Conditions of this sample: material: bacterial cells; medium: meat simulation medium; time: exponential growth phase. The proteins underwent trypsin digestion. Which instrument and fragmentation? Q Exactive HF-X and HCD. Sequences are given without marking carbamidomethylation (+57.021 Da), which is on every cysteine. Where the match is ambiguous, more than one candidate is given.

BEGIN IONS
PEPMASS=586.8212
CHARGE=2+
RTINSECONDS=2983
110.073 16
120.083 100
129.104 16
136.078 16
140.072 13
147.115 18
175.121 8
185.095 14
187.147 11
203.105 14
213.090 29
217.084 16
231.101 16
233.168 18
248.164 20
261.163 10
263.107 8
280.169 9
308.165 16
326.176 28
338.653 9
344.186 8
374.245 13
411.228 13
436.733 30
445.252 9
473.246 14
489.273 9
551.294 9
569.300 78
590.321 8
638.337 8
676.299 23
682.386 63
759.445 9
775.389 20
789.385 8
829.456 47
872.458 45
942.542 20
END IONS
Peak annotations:
120.083	Imm-F
569.300	y5
682.386	y6
829.456	y7
213.090	b2-H2O
326.176	b3-H2O
942.542	y8
248.164	y2
147.115	y1
233.168	int. LF-CO
129.104	y1-H2O
136.078	Imm-Y
231.101	b2
203.105	a2
473.246	b4-H2O
411.228	y3
261.163	int. LF
551.294	y5-H2O
344.186	b3
Sequences that fit:
- ETLFLGTYTK: 0.99
PTMs: none | Calculated mass: 1171.6125 Da | Precursor mass error: +13.1 ppm | Cleavages seen: 7 of 9 | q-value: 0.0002 | Source protein: Lactonase family protein (RAK27_01420, A0AAW9JP01) | Protein's organism: Carnobacterium maltaromaticum | Precursor neutral mass: 1171.628 Da